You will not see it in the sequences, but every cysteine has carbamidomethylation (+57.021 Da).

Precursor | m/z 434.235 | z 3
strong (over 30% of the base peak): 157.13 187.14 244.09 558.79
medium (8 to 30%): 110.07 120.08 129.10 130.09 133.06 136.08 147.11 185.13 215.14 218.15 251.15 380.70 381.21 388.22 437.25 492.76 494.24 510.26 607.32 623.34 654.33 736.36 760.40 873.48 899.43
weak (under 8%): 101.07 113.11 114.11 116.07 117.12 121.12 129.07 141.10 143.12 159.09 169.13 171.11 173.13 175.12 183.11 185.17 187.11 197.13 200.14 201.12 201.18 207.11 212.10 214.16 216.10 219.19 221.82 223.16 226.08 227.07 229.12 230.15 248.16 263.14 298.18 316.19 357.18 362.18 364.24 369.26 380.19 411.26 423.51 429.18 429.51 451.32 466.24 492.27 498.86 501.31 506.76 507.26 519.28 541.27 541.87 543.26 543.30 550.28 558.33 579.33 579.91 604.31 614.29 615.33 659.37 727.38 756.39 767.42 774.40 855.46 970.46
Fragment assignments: 101.07 Q immonium | 110.07 H immonium | 129.10 y1-18 | 130.09 y1-17 | 136.08 Y immonium | 147.11 y1 | 157.13 a2 | 185.13 b2 | 200.14 y2-18 | 201.12 y2-17 | 216.10 internal DQ-28 | 218.15 y2 | 223.16 internal LH-28 | 229.12 internal ID | 244.09 internal DQ | 251.15 internal LH | 357.18 internal IDQ | 362.18 internal HLE-18 | 364.24 internal LHL | 380.19 internal HLE | 380.70 y6^2 | 381.21 y3 | 437.25 y7^2 | 492.27 y8-18^2 | 492.76 y8-17^2 | 494.24 internal DQLH | 510.26 y4 | 543.26 internal HLEY | 550.28 y9-17^2 | 558.79 y9^2 | 615.33 y10^2 | 623.34 y5 | 760.40 y6 | 873.48 y7
Rank 1: AIDQLHLEYAK [very strong, 99%]
Modifications: none
Theoretical neutral mass: 1299.6823 Da
From protein: Alpha-actinin-4 (ACTN4, O43707)
Observed mass: 1299.683 Da
Residues the ladder does not order: D3-Q4

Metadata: The sample was sourced from Homo sapiens. Recorded for this sample: material: kidney tissue; method: LC-MS/MS, Q Exactive HF. These are HCD spectra.